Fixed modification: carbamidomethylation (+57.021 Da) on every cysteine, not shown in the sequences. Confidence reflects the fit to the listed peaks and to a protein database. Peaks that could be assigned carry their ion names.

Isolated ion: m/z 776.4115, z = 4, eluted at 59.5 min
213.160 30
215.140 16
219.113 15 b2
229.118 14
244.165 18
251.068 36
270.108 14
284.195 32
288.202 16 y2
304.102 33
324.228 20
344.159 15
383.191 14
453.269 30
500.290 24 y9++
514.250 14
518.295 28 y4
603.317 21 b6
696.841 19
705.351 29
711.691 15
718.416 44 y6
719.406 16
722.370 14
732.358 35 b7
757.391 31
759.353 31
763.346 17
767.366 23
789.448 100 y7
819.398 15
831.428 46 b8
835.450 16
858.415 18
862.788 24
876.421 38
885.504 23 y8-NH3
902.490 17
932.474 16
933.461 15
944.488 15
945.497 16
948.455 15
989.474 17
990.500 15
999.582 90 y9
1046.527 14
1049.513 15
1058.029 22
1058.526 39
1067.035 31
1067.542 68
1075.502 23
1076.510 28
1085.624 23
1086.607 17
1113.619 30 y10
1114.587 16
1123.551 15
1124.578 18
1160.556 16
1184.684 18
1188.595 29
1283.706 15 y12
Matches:
  AFAEALEVIPYTLSENAGLNPIATVTELR (0.90)
Mods: none; Error: -3.7 ppm; Explained intensity: 30%; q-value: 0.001; Observed mass: 3101.617 Da; Order taken from the database: A1-F2, A3-L6, I9-A17, G18-L19, P21-I22, T24-V25, T26-E27, L28-R29

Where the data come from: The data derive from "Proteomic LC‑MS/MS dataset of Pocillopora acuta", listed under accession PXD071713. Sample from Pocillopora acuta. Digestion of the proteins employed trypsin. Which instrument and fragmentation? Q Exactive HF and HCD.